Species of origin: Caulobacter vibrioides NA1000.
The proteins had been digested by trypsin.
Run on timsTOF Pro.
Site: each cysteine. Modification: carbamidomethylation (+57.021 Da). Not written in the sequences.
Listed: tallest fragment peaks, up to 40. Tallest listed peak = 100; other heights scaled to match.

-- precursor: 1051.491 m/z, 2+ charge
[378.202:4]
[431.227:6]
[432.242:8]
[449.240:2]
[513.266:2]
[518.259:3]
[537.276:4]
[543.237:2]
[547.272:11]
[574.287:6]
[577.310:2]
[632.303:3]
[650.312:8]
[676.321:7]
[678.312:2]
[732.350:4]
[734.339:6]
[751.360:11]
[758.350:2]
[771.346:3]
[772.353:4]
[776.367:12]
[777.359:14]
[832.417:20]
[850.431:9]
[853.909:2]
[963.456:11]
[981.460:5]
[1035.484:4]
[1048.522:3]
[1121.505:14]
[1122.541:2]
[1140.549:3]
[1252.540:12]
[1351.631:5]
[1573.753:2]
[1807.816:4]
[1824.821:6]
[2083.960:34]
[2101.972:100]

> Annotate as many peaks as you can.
[(432.242, "y4"), (547.272, "y5 +N[Deamidated]"), (676.321, "y6 +E"), (777.359, "y7 +T"), (963.456, "y8 +W"), (1121.505, "y10 +AS"), (1252.540, "y11 +M"), (1351.631, "y12 +V"), (378.202, "b3 +IYT"), (449.240, "b4 +A"), (650.312, "b6 +SN"), (751.360, "b7 +T"), (850.431, "b8 +V"), (981.460, "b9 +M"), (1807.816, "y17-H2O"), (431.227, "b4-H2O"), (518.259, "b5-H2O"), (632.303, "b6-H2O"), (734.339, "b7-NH3"), (832.417, "b8-H2O"), (1035.484, "b10-NH3"), (2101.972, "parent")]

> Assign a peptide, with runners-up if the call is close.
IYTASNTVMASWTEN[Deamidated]GEVK
P(correct): 0.98

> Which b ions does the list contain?
b3, b4, b6, b7, b8 and b9.

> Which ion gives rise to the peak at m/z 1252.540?
m/z: 1252.540 | Ion: y11 | Description: the last 11 residues (MASWTENGEVK), charge 1+

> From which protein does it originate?
DUF4198 domain-containing protein (CCNA_03157, A0A0H3CE32), residues 107 to 125.

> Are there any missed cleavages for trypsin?
No missed sites.